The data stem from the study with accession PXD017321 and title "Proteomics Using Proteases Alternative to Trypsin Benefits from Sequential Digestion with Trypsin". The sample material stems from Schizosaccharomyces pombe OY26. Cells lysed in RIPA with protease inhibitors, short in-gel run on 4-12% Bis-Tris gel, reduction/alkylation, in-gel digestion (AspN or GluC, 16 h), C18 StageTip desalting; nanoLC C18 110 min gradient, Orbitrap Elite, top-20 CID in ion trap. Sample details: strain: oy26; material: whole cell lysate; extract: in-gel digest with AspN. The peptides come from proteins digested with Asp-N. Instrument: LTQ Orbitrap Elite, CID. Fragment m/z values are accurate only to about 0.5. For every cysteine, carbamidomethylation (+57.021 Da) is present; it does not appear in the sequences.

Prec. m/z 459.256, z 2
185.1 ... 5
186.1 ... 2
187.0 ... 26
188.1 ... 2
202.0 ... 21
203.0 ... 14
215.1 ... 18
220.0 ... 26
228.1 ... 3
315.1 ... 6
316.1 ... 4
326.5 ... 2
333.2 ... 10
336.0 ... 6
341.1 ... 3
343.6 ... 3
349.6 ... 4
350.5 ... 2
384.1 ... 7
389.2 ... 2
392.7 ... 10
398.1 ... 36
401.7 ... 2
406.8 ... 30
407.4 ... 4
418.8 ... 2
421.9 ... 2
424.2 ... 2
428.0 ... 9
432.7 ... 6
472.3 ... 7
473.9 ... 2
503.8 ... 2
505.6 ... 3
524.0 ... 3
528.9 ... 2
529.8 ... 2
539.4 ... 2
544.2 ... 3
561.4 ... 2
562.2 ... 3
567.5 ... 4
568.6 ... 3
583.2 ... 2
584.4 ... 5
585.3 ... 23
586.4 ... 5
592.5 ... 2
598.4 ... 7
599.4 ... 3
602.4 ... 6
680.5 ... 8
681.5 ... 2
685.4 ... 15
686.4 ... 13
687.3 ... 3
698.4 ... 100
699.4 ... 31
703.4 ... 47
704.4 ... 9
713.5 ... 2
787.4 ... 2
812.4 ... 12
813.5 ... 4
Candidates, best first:
1) DVTRLINS - 99%
Modifications: none
Elemental formula: C38H68N12O14
Monoisotopic mass: 916.4978 Da
Share of listed intensity explained: 69%
Backbone bonds with an ion: 7 of 7
Observed mass: 916.497 Da
Stretches of unproven order: none
Peak assignments: a2 at 187.0 | y2-H2O at 202.0 | b2 at 215.1 | y2 at 220.0 | y3-H2O at 315.1 | y3 at 333.2 | y7-H2O^2 at 392.7 | y7^2 at 401.7 | b7^2 at 406.8 | b4 at 472.3 | y5-H2O at 584.4 | b5 at 585.3 | b5 13C at 586.4 | y5 at 602.4 | b6-H2O at 680.5 | y6-H2O at 685.4 | b6 at 698.4 | b6 13C at 699.4 | y6 at 703.4 | y6 13C at 704.4 | b7 at 812.4 | b7 13C at 813.5